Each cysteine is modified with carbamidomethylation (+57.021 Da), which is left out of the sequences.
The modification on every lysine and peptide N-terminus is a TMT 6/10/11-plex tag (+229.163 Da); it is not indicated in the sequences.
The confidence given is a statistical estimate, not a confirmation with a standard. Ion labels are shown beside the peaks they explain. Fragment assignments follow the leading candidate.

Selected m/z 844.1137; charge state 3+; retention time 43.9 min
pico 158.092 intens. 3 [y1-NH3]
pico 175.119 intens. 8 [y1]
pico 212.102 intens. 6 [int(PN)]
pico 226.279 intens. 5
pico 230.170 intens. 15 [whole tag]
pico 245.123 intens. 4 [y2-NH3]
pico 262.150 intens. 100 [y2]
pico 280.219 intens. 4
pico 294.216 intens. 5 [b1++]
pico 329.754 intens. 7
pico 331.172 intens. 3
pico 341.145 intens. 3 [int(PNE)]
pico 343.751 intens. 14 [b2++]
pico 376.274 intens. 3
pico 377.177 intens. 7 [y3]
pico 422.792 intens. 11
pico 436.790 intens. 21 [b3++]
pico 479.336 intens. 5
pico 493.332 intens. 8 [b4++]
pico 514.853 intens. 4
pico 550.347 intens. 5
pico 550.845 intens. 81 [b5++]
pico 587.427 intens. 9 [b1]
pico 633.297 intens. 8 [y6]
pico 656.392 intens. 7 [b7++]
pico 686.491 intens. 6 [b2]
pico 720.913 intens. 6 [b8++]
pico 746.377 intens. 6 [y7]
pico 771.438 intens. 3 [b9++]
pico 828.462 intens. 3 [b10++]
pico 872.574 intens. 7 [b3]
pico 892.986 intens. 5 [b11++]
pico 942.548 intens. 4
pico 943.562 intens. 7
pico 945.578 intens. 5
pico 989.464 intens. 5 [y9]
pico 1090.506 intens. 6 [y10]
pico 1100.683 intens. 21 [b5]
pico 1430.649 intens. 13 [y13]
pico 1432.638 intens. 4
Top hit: KVWLDPNETNEIANAN[Deamidated]SR (very strong, 99%)
Precursor mass error: -1.4 ppm; Backbone bonds with an ion: 14 of 17; Taxon: Homo sapiens

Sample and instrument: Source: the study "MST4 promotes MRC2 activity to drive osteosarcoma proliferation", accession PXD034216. Species of origin: Homo sapiens. Experimental condition: strain: SaOS-2; material: osteosarcoma cells; tmt mix: MST4 overexpression and empty vector control, three replicates each. The protein sample was treated with trypsin for digestion. Instrument used: Orbitrap Fusion. Fragmentation used: HCD.